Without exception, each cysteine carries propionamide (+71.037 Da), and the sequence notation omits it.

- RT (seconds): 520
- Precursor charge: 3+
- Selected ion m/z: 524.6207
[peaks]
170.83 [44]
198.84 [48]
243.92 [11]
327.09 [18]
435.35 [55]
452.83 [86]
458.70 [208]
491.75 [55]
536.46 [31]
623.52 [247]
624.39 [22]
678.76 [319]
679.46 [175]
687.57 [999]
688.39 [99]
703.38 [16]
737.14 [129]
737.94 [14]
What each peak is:
- a2, 170.83
- b2, 198.84
- y2, 243.92
- b3, 327.09
- y8(2+), 435.35
- y12(3+), 458.70
- y13(3+), 491.75
- y10(2+), 536.46
- y11(2+), 623.52
- y12-17(2+) or y12-18(2+), 678.76
- y12(2+), 687.57
- y13(2+), 737.14
Call: VVQCSDLGLDKVPK, 90%
Monoisotopic mass: 1570.8389 Da | Mass error: +0.9 ppm | Explained intensity: 84% | Bond coverage: 6 of 13 | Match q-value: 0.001 | From protein: Decorin (DCN, P07585) | Residues: 64-77 | Neutral mass: 1570.840 Da

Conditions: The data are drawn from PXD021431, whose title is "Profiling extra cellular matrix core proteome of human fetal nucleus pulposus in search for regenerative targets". Taxonomy: Homo sapiens. The study compares the core extracellular matrix proteome of human fetal and healthy adult intervertebral disc nucleus pulposus to find proteins with regenerative potential, with degenerated discs as an additional comparison group. Proteins were extracted from disc tissue, pre-fractionated by SDS-PAGE and analysed label-free by LC-MS/MS. Sample details: material: nucleus pulposus tissue; extract: total protein (RIPA and 2% SDS), SDS-PAGE pre-fractionated. Protease used: trypsin. Instrument used: LTQ Orbitrap Velos. Fragmentation used: CID. Expect fragment mass errors of up to 0.5 m/z.